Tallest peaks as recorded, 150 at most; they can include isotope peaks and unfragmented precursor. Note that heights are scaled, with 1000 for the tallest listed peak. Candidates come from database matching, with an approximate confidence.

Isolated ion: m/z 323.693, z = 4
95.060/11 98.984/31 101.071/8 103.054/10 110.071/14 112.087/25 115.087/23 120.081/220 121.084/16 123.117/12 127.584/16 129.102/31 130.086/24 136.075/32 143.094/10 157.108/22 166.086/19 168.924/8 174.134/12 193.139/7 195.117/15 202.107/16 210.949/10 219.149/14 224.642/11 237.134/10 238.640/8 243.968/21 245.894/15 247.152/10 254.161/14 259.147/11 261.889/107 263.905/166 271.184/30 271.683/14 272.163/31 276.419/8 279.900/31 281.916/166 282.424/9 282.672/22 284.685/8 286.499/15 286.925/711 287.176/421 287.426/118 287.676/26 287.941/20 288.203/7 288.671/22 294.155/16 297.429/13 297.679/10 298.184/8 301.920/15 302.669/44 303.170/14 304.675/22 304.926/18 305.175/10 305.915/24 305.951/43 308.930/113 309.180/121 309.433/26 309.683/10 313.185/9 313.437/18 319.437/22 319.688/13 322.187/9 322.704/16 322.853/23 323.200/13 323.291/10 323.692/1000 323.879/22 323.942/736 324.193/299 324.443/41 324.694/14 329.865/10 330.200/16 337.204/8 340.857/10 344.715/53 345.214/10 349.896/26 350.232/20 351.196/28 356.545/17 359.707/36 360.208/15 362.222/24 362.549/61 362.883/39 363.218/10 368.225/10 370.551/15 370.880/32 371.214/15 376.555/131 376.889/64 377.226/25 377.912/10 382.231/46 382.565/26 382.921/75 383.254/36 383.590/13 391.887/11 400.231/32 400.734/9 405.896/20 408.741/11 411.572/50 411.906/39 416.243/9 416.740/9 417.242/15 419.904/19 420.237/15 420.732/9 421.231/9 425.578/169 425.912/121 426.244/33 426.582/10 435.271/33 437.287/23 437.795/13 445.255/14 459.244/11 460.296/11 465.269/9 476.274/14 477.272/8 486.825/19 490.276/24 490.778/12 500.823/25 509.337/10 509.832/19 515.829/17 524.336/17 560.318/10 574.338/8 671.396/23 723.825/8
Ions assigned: 101.07 Q immonium, 112.09 R-NH3 immonium, 120.08 F immonium, 121.08 F immonium iso1, 136.08 Y immonium, 157.11 b2²⁺, 166.09 y1, 238.64 b3²⁺, 286.50 b6³⁺, 294.16 b4-NH3²⁺, 302.67 b4²⁺, 303.17 b4²⁺ iso1, 319.44 prec-NH3⁴⁺, 319.69 prec-NH3⁴⁺ iso1, 323.69 prec⁴⁺, 323.94 prec⁴⁺ iso1, 324.19 prec⁴⁺ iso2, 324.44 prec⁴⁺ iso3, 344.72 y5²⁺, 345.21 y5²⁺ iso1, 351.20 b5²⁺, 400.23 y6-NH3²⁺, 400.73 y6-NH3²⁺ iso1, 408.74 y6²⁺, 420.73 b6-NH3²⁺, 421.23 b6-NH3²⁺ iso1, 435.27 y3, 459.24 b3-NH3, 476.27 b3, 490.28 y7²⁺, 490.78 y7²⁺ iso1, 671.40 y5-NH3
Peptide candidates:
#1 RRYQPRLRF: near certain, 98%
Elemental formula: C58H94N22O12 | Calculated monoisotopic mass: 1290.7422 Da | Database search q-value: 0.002 | Taxon: Homo sapiens

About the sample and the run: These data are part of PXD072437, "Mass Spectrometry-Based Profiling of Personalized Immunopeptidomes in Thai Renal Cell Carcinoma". Sample origin: Homo sapiens. Immunopeptidomes of renal cell carcinoma tumours from 13 patients were profiled to find tumour-specific HLA class I ligands and neoantigens. Patient exome sequencing gave personalised protein databases. Peptides were identified by database search and de novo sequencing, and each tumour's peptides were fractionated and run as a fraction series. Experimental condition: material: kidney tumour tissue; clinical group: renal cell carcinoma; extract: HLA class I immunopeptides (W6/32 immunoprecipitation); fraction: 2. Protease: none. What were the spectra measured on? Q Exactive HF.